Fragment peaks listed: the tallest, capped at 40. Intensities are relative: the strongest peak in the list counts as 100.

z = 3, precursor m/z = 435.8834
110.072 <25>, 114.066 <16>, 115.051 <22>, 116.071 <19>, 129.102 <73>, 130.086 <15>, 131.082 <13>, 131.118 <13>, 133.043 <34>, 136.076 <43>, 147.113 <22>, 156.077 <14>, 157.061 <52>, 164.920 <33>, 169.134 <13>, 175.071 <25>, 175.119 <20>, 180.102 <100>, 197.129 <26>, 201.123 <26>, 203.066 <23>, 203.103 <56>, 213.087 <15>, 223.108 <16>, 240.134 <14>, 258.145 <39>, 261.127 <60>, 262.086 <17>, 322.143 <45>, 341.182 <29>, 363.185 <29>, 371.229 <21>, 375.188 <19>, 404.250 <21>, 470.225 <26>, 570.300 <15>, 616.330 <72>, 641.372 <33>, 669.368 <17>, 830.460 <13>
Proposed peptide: SDIC(+57.02)TLPDKEK
Posterior probability: 0.99
Modified residues: carbamidomethylation on C4
Chemical formula: C54H92N14O21S
Share of listed intensity explained: 28%
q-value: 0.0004
Source protein: Albumin (Alb, P02770)
Location: 535-545
Neutral mass: 1304.628 Da
Ion assignments:
110.072 <25> = ?, 114.066 <16> = ?, 115.051 <22> = ?, 116.071 <19> = ?, 129.102 <73> = y1-18, 130.086 <15> = y1-17, 131.082 <13> = ?, 131.118 <13> = ?, 133.043 <34> = immonium C(cam), 136.076 <43> = ?, 147.113 <22> = y1, 156.077 <14> = ?, 157.061 <52> = ?, 164.920 <33> = ?, 169.134 <13> = ?, 175.071 <25> = a2, 175.119 <20> = ?, 180.102 <100> = ?, 197.129 <26> = ?, 201.123 <26> = ?, 203.066 <23> = b2, 203.103 <56> = ?, 213.087 <15> = ?, 223.108 <16> = ?, 240.134 <14> = ?, 258.145 <39> = y2-18, 261.127 <60> = ?, 262.086 <17> = ?, 322.143 <45> = ?, 341.182 <29> = ?, 363.185 <29> = ?, 371.229 <21> = ?, 375.188 <19> = ?, 404.250 <21> = y3, 470.225 <26> = ?, 570.300 <15> = ?, 616.330 <72> = y5, 641.372 <33> = ?, 669.368 <17> = ?, 830.460 <13> = y7

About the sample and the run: The biological material was derived from Rattus norvegicus. For digestion, trypsin was used.